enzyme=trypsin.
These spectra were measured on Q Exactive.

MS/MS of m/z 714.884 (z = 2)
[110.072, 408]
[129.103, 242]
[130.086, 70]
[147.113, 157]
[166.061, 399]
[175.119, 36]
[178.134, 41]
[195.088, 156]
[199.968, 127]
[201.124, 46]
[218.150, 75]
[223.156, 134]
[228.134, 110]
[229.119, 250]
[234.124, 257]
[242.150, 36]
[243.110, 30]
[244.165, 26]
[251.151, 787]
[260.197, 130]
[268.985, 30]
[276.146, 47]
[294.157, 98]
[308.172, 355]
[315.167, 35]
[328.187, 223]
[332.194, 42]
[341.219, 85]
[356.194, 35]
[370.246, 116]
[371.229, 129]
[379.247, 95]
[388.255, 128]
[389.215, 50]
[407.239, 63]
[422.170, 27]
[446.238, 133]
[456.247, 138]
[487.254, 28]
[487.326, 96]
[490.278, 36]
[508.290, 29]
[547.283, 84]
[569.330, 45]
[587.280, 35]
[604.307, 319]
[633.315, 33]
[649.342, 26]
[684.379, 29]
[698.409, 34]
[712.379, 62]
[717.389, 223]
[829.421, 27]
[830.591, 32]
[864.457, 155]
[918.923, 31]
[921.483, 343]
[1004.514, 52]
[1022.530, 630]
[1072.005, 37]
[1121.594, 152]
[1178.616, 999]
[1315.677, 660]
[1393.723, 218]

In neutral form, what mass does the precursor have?
Mass (neutral) 1427.753 Da, computed as (m/z − 1.00728) × 2.

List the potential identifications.
IHGVTGFLGTGGNAK
Match confidence: high, 99%

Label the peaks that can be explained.
y1 at 147.113, y2 at 218.150, y3 at 332.194, y4 at 389.215, y5 at 446.238, y6 at 547.283, y7 at 604.307, y8 at 717.389, y9 at 864.457, y10 at 921.483, y11 at 1022.530, y12 at 1121.594, y13 at 1178.616, y14 at 1315.677, b2 at 251.151, b3 at 308.172, b4 at 407.239, b5 at 508.290, b7 at 712.379, y1-H2O at 129.103, y1-NH3 at 130.086, y2-NH3 at 201.124, y3-NH3 at 315.167, y7-NH3 at 587.280, y11-H2O at 1004.514, y14-H2O 2+ at 649.342, b5-H2O at 490.278, b14-NH3 2+ at 633.315, a2 at 223.156, a4 at 379.247, a7 at 684.379, internal HG at 195.088, internal GNA at 243.110, internal HGV at 294.157, imm H at 110.072

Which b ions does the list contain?
b2, b3, b4, b5 and b7.

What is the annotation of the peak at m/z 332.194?
Peak at m/z 332.194, assigned y3: the last 3 residues (NAK), charge 1+.

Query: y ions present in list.
y1, y2, y3, y4, y5, y6, y7, y8, y9, y10, y11, y12, y13 and y14.

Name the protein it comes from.
Transcription termination/antitermination protein NusG (nusG, A0A0B7GX15, Treponema phagedenis), residues 87 to 101.